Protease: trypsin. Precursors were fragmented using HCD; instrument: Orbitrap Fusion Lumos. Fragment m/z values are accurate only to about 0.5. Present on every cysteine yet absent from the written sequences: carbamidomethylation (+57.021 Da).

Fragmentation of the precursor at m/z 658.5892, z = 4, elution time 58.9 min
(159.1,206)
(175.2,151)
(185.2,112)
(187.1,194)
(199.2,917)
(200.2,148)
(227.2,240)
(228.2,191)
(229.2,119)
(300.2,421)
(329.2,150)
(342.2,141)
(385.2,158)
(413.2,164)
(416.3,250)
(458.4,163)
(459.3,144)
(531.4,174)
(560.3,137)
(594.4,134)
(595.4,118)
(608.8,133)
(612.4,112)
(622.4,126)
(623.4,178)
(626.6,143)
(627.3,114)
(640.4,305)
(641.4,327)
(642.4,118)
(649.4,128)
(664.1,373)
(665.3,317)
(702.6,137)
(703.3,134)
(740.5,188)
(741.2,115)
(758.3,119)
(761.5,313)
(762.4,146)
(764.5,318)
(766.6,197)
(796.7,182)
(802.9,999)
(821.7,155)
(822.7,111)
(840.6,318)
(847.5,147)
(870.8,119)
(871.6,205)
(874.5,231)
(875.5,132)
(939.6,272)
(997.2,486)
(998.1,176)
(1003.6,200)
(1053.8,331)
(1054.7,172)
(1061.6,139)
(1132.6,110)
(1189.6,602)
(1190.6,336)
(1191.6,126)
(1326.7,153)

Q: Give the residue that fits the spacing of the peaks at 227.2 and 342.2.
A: The match is aspartate (D): gap 115.0, residue mass 115.0.

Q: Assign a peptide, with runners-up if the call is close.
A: LLDALLDHVESVHGEELTEDQLR
Estimated probability: 0.99

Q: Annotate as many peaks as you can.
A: 175.2 [y(1)]; 199.2 [a(2)]; 227.2 [b(2)]; 342.2 [b(3)]; 413.2 [b(4)]; 416.3 [y(3)]; 531.4 [y(4)]; 560.3 [b(10)^2+]; 664.1 [y(11)^2+]; 740.5 [y(19)^3+]; 761.5 [y(6)]; 762.4 [y(6) 13C]; 764.5 [y(20)^3+]; 802.9 [y(21)^3+]; 821.7 [y(14)^2+]; 874.5 [y(7)]; 875.5 [y(7) 13C]; 939.6 [y(16)^2+]; 997.2 [y(17)^2+]; 1003.6 [y(8)]; 1053.8 [y(18)^2+]; 1132.6 [y(9)]; 1189.6 [y(10)]; 1190.6 [y(10) 13C]; 1326.7 [y(11)]

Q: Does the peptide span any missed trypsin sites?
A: There are none.

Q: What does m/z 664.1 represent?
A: The m/z 664.1 peak is y(11)^2+, meaning the last 11 residues (HGEELTEDQLR), charge 2+.